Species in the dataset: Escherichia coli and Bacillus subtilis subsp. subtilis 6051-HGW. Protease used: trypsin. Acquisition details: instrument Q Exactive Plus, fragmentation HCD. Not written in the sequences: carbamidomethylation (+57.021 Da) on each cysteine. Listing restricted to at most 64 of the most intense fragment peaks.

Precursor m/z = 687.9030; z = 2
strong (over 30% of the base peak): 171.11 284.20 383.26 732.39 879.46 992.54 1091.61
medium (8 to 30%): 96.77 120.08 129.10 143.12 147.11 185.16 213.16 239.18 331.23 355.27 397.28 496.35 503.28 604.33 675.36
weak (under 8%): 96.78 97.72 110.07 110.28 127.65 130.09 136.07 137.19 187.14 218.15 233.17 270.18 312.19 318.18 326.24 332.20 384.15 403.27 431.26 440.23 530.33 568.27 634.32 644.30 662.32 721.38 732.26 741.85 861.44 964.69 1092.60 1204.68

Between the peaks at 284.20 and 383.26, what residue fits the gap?
Gap 99.06: valine (V), residue mass 99.07.

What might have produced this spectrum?
AVIVIFGATGDLAK (prob. 99%)

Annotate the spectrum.
284.20 b3; 879.46 y9; 732.39 y8; 992.54 y10; 383.26 b4; 171.11 b2; 1091.61 y11; 143.12 a2; 213.16 int VI; 185.16 int VI-CO; 355.27 a4; 675.36 y7; 120.08 F immonium; 604.33 y6; 496.35 b5; 503.28 y5; 147.11 y1; 331.23 y3; 129.10 y1-H2O; 326.24 int IVI; 218.15 y2; 861.44 y9-H2O; 130.09 y1-NH3; 318.18 int IFG; 440.23 y9(2+)

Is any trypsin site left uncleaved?
Missed sites: 0.

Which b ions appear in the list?
b2, b3, b4 and b5.

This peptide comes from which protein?
Glucose-6-phosphate 1-dehydrogenase (zwf, P54547, Bacillus subtilis), residues 9 to 22.